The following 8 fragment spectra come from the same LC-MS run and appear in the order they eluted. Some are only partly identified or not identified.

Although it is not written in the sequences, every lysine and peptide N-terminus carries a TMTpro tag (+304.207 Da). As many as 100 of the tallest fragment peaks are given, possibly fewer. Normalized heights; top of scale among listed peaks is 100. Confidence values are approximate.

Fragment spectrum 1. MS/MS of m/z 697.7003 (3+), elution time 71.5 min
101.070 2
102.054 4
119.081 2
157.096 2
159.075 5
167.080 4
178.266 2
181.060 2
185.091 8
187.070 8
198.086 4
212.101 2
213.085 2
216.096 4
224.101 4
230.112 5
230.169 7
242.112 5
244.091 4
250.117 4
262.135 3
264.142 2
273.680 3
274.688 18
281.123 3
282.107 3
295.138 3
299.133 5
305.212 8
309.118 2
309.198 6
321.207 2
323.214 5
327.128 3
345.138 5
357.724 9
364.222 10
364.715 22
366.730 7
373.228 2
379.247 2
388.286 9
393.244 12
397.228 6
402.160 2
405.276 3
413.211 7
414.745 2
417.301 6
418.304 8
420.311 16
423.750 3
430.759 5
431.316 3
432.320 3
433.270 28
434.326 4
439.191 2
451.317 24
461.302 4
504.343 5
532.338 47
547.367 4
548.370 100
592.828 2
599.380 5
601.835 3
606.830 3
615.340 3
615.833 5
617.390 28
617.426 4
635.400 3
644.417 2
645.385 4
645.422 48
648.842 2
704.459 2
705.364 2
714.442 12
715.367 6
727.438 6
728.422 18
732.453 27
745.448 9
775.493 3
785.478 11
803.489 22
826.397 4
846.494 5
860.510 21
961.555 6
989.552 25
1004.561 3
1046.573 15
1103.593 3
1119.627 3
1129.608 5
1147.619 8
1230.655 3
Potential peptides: {"QVISAGEGTTQS[+79.9663]PK": 0.99}
Peak annotations:
451.32,y1
548.37,y2
274.69,y2++
715.37,y3
433.27,b1
532.34,b2
645.42,b3
732.45,b4
803.49,b5
860.51,b6
989.55,b7
1046.57,b8
1147.62,b9
617.39,y3-H3PO4
309.20,y3-H3PO4++
745.45,y4-H3PO4
826.40,y4-NH3
373.23,y4-H3PO4++
413.21,y4-H2O++
846.49,y5-H3PO4
423.75,y5-H3PO4++
1004.56,y7-H3PO4
714.44,b4-H2O
785.48,b5-H2O
1129.61,b9-H2O
1230.66,b10-H2O
405.28,a1
504.34,a2
617.43,a3
704.46,a4
775.49,a5
961.56,a7
1119.63,a9
159.08,int. SA
187.07,int. GE
198.09,int. SAG-H2O
212.10,int. TQ-H2O
216.10,int. SAG
230.11,int. TQ
244.09,int. GEG
345.14,int. SAGE
101.07,Q immonium
102.05,E immonium
305.21,tag ion

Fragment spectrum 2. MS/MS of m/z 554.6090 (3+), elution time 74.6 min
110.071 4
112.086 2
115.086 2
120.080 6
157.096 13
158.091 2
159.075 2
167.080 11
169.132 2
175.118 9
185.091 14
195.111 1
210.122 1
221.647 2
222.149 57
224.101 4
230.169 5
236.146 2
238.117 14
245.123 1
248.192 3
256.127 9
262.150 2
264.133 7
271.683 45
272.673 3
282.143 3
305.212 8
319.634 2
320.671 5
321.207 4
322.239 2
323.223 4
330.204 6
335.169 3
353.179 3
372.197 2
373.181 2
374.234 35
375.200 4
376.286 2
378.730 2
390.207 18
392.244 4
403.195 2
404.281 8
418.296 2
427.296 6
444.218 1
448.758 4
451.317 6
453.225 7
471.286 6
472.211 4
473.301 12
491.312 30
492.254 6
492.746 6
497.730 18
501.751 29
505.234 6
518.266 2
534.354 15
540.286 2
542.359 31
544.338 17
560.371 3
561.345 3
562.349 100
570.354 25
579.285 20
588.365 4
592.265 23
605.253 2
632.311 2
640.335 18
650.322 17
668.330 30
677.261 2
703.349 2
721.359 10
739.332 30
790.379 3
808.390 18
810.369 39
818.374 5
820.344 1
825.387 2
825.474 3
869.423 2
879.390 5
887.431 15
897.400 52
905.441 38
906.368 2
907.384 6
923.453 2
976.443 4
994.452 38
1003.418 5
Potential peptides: {"VSAPPSAAST[+79.9663]FSR": 0.65, "VSAPPSAAS[+79.9663]TFSR": 0.30}
The peaks do not settle the modification site.
Peak annotations (top candidate):
175.12,y1
262.15,y2
677.26,y5
906.37,y8
1003.42,y9
404.28,b1
491.31,b2
562.35,b3
158.09,y1-NH3
245.12,y2-NH3
492.25,y4-H3PO4
579.29,y5-H3PO4
650.32,y6-H3PO4
721.36,y7-H3PO4
808.39,y8-H3PO4
905.44,y9-H3PO4
453.23,y9-H3PO4++
501.75,y10-H3PO4++
473.30,b2-H2O
544.34,b3-H2O
825.47,b6-H2O
376.29,a1
534.35,a3
238.12,int. SAP-H2O
256.13,int. SAP
264.13,int. PPS-H2O
282.14,int. PPS
353.18,int. SAPP
112.09,R-NH3 immonium
120.08,F immonium
305.21,tag ion

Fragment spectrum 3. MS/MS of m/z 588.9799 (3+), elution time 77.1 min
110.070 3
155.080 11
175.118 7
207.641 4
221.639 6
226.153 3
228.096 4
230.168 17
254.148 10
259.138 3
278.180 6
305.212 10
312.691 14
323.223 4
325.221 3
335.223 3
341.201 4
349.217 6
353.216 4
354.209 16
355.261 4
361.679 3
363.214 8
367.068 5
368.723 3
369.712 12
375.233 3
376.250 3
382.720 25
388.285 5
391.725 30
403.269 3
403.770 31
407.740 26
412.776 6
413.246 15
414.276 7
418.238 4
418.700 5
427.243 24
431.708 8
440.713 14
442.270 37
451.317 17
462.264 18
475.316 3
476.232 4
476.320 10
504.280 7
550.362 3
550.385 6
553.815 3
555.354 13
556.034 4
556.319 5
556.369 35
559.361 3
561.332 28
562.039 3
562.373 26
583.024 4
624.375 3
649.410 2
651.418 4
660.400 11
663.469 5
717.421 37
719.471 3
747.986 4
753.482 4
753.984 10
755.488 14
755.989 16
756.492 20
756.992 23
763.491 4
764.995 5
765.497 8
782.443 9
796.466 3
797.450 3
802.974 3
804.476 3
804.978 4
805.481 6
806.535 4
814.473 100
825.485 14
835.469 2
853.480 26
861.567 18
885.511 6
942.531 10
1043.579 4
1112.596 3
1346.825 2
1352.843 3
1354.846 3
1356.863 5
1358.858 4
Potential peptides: {"HLS[+79.9663]TGAPGVVSVTR": 0.99}
Peak annotations:
175.12,y1
375.23,y3
462.26,y4
561.33,y5
660.40,y6
717.42,y7
814.47,y8
407.74,y8++
885.51,y9
942.53,y10
1043.58,y11
442.27,b1
221.64,b1++
555.35,b2
278.18,b2++
361.68,b3++
440.71,b5++
476.23,b6++
259.14,y2-NH3
796.47,y8-H2O
797.45,y8-NH3
1112.60,y12-H3PO4
624.38,b3-H3PO4
312.69,b3-H3PO4++
363.21,b4-H3PO4++
782.44,b5-H3PO4
391.73,b5-H3PO4++
431.71,b5-H2O++
853.48,b6-H3PO4
427.24,b6-H3PO4++
504.28,b8-H3PO4++
553.82,b9-H3PO4++
414.28,a1
556.32,precursor-H3PO4+++
155.08,int. PG
254.15,int. PGV
353.22,int. PGVV
110.07,H immonium
305.21,tag ion

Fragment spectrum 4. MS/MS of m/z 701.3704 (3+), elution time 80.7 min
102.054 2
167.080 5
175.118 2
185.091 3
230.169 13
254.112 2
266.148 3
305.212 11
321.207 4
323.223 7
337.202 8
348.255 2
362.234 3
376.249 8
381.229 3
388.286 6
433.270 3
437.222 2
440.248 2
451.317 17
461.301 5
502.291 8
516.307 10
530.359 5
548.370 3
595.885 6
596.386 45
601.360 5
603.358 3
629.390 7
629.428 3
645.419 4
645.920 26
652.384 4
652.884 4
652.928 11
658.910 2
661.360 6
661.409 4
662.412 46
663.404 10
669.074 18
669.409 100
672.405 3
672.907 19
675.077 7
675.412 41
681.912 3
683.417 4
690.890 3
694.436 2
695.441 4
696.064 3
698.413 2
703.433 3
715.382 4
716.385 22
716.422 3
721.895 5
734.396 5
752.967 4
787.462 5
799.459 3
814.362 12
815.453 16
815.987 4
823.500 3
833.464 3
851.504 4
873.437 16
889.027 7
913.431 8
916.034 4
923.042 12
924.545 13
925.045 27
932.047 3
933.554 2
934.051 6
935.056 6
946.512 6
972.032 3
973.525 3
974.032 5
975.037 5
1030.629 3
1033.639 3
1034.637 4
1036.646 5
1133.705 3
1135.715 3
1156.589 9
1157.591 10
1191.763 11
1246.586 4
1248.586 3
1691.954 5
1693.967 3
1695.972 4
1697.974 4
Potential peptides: {"GPGLSTEPSVPDAQVSTR": 0.85}
Peak annotations:
175.12,y1
661.36,y6
873.44,y8
437.22,y8++
1156.59,y11
362.23,b1
516.31,b3
629.39,b4
716.42,b5
946.51,b7
698.41,b5-H2O
799.46,b6-H2O
102.05,E immonium
305.21,tag ion
1157.59,y11 isotope

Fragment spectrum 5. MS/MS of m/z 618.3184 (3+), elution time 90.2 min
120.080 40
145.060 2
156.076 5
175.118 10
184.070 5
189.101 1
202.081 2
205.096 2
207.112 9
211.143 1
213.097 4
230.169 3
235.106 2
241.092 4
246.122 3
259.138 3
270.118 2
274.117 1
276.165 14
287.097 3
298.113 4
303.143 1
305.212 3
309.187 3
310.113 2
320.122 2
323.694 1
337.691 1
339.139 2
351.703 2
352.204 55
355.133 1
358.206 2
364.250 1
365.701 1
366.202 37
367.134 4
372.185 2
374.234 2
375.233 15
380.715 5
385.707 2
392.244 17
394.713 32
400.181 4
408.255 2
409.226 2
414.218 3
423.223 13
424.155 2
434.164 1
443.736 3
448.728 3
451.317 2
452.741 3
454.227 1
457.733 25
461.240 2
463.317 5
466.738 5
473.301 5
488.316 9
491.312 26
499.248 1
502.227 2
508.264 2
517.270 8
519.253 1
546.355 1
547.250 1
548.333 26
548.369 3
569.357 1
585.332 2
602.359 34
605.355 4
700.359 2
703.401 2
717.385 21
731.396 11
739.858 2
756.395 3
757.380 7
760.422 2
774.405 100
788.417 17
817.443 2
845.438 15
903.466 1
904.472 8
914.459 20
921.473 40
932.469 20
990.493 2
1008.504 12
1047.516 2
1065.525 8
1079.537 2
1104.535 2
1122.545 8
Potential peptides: {"SVGGS[-18.0106]GGGSFGDNLVTR": 0.90}
Peak annotations:
175.12,y1
276.17,y2
375.23,y3
488.32,y4
602.36,y5
717.39,y6
774.41,y7
921.47,y8
461.24,y8++
1008.50,y9
1065.53,y10
1122.55,y11
392.24,b1
491.31,b2
548.33,b3
605.36,b4
731.40,b6
788.42,b7
845.44,b8
932.47,b9
1079.54,b10
259.14,y2-NH3
358.21,y3-NH3
585.33,y5-NH3
700.36,y6-NH3
756.40,y7-H2O
757.38,y7-NH3
903.47,y8-H2O
990.49,y9-H2O
1047.52,y10-H2O
1104.54,y11-H2O
473.30,b2-H2O
914.46,b9-H2O
364.25,a1
463.32,a2
703.40,a6
760.42,a7
817.44,a8
904.47,a9
145.06,int. GS
184.07,int. GGS[-18.0106]
202.08,int. GGS
205.10,int. FG
207.11,int. SF-CO
235.11,int. SF
241.09,int. GGS[-18.0106]G
287.10,int. GDN
320.12,int. FGD
400.18,int. GDNL
434.16,int. FGDN
120.08,F immonium
305.21,tag ion

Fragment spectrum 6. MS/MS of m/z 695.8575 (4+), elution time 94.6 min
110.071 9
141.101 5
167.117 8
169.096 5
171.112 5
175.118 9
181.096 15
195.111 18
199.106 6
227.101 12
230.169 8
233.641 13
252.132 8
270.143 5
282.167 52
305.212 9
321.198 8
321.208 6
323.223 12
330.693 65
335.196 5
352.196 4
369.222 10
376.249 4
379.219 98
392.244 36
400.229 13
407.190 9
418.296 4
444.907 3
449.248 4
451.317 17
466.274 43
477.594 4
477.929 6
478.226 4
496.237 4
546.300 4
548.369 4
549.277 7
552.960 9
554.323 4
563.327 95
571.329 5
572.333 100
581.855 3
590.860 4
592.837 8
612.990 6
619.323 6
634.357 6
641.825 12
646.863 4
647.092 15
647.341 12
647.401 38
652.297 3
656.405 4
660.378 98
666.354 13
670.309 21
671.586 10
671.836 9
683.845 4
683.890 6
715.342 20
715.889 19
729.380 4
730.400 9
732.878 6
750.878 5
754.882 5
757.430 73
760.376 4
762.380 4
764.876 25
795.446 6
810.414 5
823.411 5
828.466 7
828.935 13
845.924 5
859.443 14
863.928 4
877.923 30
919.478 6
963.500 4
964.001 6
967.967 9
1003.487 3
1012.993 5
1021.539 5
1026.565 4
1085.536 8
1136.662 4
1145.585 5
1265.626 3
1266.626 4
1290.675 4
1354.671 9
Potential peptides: {"SPT[+79.9663]PPPALHM[+15.9949]VPEPTAPPPPPPR": 0.95}
Peak annotations:
175.12,y1
369.22,y3
466.27,y4
233.64,y4++
563.33,y5
282.17,y5++
660.38,y6
330.69,y6++
757.43,y7
379.22,y7++
828.47,y8
1026.57,y10
392.24,b1
670.31,b3
1145.59,b8
641.83,b9++
715.34,b10++
764.88,b11++
877.92,b13++
352.20,y3-NH3
449.25,y4-NH3
546.30,y5-NH3
572.33,b3-H3PO4
652.30,b3-H2O
592.84,b9-H3PO4++
666.35,b10-H3PO4++
715.89,b11-H3PO4++
828.94,b13-H3PO4++
967.97,b15-H2O++
963.50,b16-H3PO4++
1003.49,b16-H2O++
141.10,int. PA-CO
167.12,int. PP-CO
169.10,int. PA
171.11,int. PT-CO
181.10,int. PT-H2O
195.11,int. PP
199.11,int. PT
227.10,int. PE
252.13,int. PTA-H2O
270.14,int. PTA
496.24,int. PEPTA
110.07,H immonium
305.21,tag ion
964.00,b16-H3PO4++ isotope

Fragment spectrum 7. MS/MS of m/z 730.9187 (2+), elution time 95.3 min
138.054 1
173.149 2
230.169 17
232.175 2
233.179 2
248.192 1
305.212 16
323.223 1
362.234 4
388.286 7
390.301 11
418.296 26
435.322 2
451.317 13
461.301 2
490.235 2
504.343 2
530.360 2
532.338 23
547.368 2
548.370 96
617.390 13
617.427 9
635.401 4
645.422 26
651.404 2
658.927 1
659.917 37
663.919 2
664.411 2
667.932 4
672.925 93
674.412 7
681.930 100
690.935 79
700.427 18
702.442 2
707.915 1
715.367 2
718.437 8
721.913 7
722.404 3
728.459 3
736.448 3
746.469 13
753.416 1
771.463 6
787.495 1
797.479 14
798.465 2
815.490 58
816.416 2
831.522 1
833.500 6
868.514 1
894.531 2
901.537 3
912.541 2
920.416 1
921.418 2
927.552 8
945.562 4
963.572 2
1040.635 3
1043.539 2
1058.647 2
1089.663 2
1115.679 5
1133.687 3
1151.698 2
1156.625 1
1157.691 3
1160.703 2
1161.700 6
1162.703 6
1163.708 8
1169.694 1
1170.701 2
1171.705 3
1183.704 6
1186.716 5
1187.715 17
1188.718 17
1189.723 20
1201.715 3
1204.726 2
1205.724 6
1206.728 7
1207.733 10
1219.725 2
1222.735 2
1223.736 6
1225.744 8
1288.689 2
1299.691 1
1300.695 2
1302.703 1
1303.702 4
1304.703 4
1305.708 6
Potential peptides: {"LNLTS[+79.9663]PK": 0.99}
Peak annotations:
451.32,y1
548.37,y2
715.37,y3
816.42,y4
1043.54,y6
418.30,b1
532.34,b2
645.42,b3
746.47,b4
530.36,y2-H2O
617.39,y3-H3PO4
718.44,y4-H3PO4
831.52,y5-H3PO4
945.56,y6-H3PO4
728.46,b4-H2O
815.49,b5-H3PO4
912.54,b6-H3PO4
390.30,a1
504.34,a2
617.43,a3
681.93,precursor-H3PO4++
721.91,precursor-H2O++
722.40,precursor-NH3++
305.21,tag ion

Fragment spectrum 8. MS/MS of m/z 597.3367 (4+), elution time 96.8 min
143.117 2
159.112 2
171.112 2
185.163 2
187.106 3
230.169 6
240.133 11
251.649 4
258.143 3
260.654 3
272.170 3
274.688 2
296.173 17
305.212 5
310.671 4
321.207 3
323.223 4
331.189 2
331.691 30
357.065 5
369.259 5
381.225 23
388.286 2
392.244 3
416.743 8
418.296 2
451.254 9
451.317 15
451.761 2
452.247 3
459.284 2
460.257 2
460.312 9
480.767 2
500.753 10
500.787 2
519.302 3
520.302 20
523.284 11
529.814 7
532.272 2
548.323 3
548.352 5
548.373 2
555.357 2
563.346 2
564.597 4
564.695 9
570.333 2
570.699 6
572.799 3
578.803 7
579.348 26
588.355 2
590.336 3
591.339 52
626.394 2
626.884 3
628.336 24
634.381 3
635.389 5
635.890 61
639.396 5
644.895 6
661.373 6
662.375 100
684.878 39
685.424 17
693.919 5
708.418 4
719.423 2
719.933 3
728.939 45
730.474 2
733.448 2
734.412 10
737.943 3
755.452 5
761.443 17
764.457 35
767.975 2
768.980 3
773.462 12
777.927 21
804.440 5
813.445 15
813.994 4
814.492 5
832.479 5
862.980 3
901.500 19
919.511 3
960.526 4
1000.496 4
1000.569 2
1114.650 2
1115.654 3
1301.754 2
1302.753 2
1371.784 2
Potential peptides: {"SQAAVASVIVRPPS[+79.9663]STK": 0.90}
Peak annotations:
451.32,y1
639.40,y3
1000.50,y6
500.75,y6++
578.80,y7++
628.34,y8++
684.88,y9++
734.41,y10++
777.93,y11++
813.45,y12++
862.98,y13++
392.24,b1
520.30,b2
591.34,b3
662.38,b4
761.44,b5
832.48,b6
919.51,b7
693.92,b11++
708.42,y4-H3PO4
451.76,y6-H3PO4++
529.81,y7-H3PO4++
579.35,y8-H3PO4++
635.89,y9-H3PO4++
685.42,y10-H3PO4++
728.94,y11-H3PO4++
764.46,y12-H3PO4++
804.44,y12-H2O++
813.99,y13-H3PO4++
901.50,b7-H2O
1000.57,b8-H2O
563.35,a3
634.38,a4
733.45,a5
143.12,int. AV-CO
159.11,int. SV-CO
171.11,int. AV
187.11,int. SV
240.13,int. VAS-H2O
258.14,int. VAS
369.26,int. IVR
305.21,tag ion
814.49,y13-H3PO4++ isotope

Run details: Conditions of this sample: fraction: 7. Cleaved with trypsin. Fragmentation was done with HCD.